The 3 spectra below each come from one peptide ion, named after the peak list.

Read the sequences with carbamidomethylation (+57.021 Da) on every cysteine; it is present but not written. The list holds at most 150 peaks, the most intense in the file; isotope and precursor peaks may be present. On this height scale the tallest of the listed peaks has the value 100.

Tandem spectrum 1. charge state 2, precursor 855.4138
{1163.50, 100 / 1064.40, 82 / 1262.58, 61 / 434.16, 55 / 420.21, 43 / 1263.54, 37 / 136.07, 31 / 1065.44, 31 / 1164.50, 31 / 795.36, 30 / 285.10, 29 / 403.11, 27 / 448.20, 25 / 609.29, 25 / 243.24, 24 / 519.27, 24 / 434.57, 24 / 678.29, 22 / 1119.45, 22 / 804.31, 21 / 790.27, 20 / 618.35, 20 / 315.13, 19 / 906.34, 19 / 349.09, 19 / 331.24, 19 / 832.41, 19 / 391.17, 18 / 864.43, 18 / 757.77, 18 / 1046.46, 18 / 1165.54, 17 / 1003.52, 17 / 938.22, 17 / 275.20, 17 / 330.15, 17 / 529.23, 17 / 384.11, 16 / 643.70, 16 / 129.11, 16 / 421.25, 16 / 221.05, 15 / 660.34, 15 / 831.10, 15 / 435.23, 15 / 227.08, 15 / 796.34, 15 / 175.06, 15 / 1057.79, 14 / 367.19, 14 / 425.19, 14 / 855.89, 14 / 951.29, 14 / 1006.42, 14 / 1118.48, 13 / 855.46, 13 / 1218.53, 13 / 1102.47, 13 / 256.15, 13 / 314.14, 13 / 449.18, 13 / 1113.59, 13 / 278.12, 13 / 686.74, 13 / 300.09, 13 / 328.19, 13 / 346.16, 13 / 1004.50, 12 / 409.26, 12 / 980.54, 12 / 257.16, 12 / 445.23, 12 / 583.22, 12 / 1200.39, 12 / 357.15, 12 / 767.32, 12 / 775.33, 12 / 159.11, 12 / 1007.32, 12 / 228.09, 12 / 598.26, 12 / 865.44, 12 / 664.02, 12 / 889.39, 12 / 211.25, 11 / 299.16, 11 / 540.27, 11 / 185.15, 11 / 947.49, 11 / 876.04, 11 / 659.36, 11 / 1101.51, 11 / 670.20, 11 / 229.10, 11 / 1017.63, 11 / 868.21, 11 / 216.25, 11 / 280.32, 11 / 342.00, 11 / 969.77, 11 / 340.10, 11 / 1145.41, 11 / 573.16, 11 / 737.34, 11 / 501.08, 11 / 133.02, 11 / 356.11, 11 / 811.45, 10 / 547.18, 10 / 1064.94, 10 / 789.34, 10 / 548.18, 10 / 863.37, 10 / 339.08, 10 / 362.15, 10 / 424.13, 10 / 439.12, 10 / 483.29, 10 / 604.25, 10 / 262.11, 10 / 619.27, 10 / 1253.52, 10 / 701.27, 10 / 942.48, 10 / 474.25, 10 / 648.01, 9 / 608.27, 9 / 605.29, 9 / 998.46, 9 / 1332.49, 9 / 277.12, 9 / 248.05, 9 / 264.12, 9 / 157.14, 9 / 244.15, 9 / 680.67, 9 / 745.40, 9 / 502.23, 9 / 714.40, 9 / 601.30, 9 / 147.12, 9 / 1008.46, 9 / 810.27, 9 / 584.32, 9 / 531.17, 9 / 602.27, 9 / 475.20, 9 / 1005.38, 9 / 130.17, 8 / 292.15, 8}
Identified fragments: 1163.50 y11 | 1064.40 y10 | 1262.58 y12 | 434.16 y4 | 420.21 a5 | 1263.54 y12 isotope | 1164.50 y11 isotope | 448.20 b5 | 519.27 a6 | 678.29 y6 | 804.31 b9 | 618.35 a7 | 906.34 y8 | 349.09 b4 | 1046.46 y10-H2O | 529.23 b6-H2O | 221.05 b2 | 175.06 y1 | 547.18 b6 | 264.12 a3 | 531.17 y5-H2O | 292.15 b3
Rank 1: YGAGVVVGTIDEDGMAR
ID confidence: 0.99
Other candidates: n/a
Mods: none
Monoisotopic mass: 1708.8090 Da
Bonds covered: 10 of 16
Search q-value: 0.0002

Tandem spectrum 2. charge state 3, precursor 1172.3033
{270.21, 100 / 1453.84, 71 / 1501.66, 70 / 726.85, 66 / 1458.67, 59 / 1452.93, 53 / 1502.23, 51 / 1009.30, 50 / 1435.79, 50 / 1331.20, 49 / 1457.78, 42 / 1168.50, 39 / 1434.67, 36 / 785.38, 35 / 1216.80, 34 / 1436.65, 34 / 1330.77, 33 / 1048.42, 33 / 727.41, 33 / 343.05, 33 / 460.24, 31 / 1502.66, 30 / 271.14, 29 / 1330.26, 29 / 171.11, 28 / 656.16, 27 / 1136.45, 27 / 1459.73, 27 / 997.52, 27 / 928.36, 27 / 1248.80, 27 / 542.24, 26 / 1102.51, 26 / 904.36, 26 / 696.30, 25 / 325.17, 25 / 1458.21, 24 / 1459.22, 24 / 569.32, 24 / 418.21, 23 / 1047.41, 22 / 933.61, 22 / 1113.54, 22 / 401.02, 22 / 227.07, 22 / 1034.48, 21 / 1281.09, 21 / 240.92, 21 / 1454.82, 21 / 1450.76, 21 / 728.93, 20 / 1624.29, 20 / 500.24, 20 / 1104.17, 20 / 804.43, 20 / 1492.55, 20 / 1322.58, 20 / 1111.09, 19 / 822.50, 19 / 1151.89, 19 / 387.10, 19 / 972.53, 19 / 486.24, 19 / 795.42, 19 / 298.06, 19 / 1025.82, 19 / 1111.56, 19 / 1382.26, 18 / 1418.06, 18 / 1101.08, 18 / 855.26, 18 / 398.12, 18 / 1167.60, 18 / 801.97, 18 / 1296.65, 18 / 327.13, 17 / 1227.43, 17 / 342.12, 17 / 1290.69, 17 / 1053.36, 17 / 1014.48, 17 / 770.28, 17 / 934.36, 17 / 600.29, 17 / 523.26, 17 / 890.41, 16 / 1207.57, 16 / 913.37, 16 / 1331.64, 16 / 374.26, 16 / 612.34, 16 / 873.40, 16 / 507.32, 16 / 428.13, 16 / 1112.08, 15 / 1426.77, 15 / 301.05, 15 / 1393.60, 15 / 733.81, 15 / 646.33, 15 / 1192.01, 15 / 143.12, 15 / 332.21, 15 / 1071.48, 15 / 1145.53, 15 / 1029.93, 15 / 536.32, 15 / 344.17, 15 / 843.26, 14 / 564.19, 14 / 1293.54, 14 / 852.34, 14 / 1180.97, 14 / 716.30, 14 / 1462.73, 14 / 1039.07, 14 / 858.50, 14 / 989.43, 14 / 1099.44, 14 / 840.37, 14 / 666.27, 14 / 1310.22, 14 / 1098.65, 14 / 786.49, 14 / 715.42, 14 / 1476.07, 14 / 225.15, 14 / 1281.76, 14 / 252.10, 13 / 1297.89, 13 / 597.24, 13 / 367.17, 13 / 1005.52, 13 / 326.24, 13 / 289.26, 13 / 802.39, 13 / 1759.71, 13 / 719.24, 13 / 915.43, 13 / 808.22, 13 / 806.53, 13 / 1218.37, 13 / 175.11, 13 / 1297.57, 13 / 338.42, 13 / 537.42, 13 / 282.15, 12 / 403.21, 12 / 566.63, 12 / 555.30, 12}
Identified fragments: 270.21 b3 | 1501.66 y27^2+ | 726.85 y12^2+ | 1452.93 y12 | 1457.78 y26^2+ | 785.38 y6 | 1330.26 y23^2+ | 171.11 b2 | 997.52 y17^2+ or y8-NH3 | 1047.41 y18^2+ | 933.61 y16^2+ | 500.24 y4 | 1111.09 y19^2+ | 1167.60 y20^2+ | 1014.48 y8 | 143.12 a2 | 786.49 y6 isotope | 1281.76 y22^2+ | 175.11 y1
Rank 1: AVVMISPGTPEVLQVQQVADPVIENDREVLIR
ID confidence: 0.99
Other candidates: n/a
Mods: none
Monoisotopic mass: 3513.8865 Da
Bonds covered: 15 of 31
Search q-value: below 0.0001

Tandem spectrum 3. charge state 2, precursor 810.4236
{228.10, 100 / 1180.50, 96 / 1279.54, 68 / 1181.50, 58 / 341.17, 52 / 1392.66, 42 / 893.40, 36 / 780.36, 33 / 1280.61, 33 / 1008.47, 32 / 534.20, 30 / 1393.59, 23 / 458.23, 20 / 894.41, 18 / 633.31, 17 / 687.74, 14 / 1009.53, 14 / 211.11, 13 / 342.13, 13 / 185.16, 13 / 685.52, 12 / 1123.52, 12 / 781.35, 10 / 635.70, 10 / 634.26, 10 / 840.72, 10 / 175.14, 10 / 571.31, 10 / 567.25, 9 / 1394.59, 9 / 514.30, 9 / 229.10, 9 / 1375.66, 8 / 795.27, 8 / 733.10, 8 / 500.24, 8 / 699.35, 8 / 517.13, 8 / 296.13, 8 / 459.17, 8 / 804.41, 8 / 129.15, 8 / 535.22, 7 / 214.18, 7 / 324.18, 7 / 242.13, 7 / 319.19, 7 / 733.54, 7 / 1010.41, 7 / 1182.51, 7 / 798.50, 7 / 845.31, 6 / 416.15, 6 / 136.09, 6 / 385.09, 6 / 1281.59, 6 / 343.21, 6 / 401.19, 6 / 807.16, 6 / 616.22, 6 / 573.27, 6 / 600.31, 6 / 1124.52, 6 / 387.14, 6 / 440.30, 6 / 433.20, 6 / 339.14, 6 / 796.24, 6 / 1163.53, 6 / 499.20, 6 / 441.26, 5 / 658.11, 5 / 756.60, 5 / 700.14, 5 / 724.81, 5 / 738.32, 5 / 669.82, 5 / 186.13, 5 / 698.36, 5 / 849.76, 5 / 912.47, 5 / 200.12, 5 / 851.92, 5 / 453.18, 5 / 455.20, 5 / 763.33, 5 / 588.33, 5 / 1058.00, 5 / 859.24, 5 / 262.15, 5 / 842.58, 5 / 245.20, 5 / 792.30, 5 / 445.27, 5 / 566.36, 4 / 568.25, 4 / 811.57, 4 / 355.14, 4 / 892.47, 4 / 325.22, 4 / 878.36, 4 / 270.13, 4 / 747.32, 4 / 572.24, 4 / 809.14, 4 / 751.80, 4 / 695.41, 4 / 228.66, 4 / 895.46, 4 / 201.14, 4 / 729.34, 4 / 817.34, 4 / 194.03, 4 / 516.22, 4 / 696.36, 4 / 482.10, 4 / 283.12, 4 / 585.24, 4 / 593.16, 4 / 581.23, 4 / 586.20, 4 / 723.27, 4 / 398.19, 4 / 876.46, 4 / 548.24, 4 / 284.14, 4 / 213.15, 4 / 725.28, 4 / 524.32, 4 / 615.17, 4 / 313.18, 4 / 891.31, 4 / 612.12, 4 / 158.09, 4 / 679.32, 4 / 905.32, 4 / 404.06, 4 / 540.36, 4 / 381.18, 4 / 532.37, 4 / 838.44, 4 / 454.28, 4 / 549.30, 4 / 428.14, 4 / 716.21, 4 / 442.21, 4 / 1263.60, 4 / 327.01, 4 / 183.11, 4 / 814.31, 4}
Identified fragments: 228.10 b2 | 1180.50 y11 | 1279.54 y12 | 1181.50 y11 isotope | 341.17 b3 | 1392.66 y13 | 893.40 y8 | 780.36 y7 | 1280.61 y12 isotope | 1008.47 y9 | 534.20 y5 | 1393.59 y13 isotope | 894.41 y8 isotope | 633.31 y6 | 1009.53 y9 isotope | 211.11 b2-NH3 | 1123.52 y10 | 781.35 y7 isotope | 175.14 y1 | 1375.66 y13-NH3 | 535.22 y5 isotope | 324.18 b3-NH3 | 319.19 y3 | 416.15 y4-NH3 | 616.22 y6-NH3 | 1124.52 y10 isotope | 440.30 b4 | 433.20 y4 | 1163.53 y11-NH3 | 200.12 a2 | 763.33 y7-NH3 | 262.15 y2 | 516.22 y5-H2O | 876.46 y8-NH3 | 313.18 a3 | 158.09 y1-NH3
Rank 1: VQLVGDDLFVTNGSR
ID confidence: 0.99
Other candidates: n/a
Mods: none
Monoisotopic mass: 1618.8315 Da
Bonds covered: 13 of 14
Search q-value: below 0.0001

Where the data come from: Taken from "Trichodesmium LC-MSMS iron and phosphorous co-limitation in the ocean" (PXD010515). Species: Trichodesmium erythraeum IMS101. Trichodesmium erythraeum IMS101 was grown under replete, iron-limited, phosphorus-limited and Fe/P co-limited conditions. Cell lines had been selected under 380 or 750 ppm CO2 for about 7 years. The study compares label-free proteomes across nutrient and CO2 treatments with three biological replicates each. Recorded for this sample: strain: IMS101. Digestion enzyme: trypsin. Instrument = Orbitrap Fusion. The fragment scans are low resolution (about ±0.5 m/z).